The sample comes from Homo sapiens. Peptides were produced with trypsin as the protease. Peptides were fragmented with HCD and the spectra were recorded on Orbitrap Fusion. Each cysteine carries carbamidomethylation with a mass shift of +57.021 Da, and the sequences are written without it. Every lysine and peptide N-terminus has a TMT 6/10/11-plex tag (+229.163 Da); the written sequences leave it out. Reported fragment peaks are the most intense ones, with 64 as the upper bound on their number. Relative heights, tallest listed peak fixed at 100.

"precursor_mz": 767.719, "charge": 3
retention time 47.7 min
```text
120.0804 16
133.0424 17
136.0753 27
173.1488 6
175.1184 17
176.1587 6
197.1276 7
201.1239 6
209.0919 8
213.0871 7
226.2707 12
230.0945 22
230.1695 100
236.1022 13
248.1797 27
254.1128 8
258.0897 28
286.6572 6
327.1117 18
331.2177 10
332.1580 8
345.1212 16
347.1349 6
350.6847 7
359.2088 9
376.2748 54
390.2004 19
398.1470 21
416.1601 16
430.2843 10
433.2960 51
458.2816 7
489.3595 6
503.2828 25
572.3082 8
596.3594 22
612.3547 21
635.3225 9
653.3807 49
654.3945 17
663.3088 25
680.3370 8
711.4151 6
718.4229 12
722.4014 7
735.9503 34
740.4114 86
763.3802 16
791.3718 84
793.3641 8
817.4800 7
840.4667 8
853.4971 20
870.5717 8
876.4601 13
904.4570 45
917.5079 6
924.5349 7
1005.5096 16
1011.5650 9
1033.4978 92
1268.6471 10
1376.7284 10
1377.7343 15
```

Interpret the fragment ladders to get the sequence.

Precursor m/z = 767.719, charge = 3+, neutral mass = 2300.135 Da.

y ladder, starting at 19.018 for water plus a proton, read from the C-terminus:
y1 376.2748: +357.2570 = K(+229.16)
y2 433.2960: +57.0212 = G
y3 596.3594: +163.0634 = Y
y4 653.3807: +57.0213 = G
y5 740.4114: +87.0307 = S
y6 853.4971: +113.0857 = L/I
y7 924.5349: +71.0378 = A
y8 1011.5650: +87.0301 = S
y10 1268.6471: +257.0821 = a gap (could be C(+57.02) + P, or E + Q, in either order)
MH+ - last y ion: 1032.50 = a stretch that the mass alone does not identify

b ladder from the N-terminus, baseline proton = 1.007:
b1 390.2004: +389.1931 = C(+57.02) with the terminal +229.16
b2 503.2828: +113.0824 = L/I
b3 663.3088: +160.0260 = C(+57.02)
b4 791.3718: +128.0630 = Q
b5 904.4570: +113.0852 = L/I
b6 1033.4978: +129.0408 = E

These singly charged ions give only part of the sequence: CLCQLE<gap 257.0821>SALSGYGK. L is written for L/I.

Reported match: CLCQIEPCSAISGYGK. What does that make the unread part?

257.0821 = PC[Carbamidomethyl] (calculated 257.083)
Its calculated mass is 2300.137 Da, and the precursor gives 2300.135.

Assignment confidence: 99%
Peaks accounted for:
  230.1695 cleaved tag
  1033.4978 b6
  740.4114 y5
  791.3718 b4
  376.2748 y1
  433.2960 y2
  653.3807 y4
  904.4570 b5
  258.0897 internal PC
  136.0753 imm Y
  663.3088 b3
  503.2828 b2
  230.0945 internal PC-CO
  596.3594 y3
  853.4971 y6
  390.2004 b1
  327.1117 internal PCS-H2O
  133.0424 imm C(cam)
  1005.5096 a6
  345.1212 internal PCS
  416.1601 internal PCSA
  763.3802 a4
  876.4601 a5
  1268.6471 y10
  1011.5650 y8
  635.3225 a3
  924.5349 y7
  722.4014 y5-H2O
  201.1239 internal IS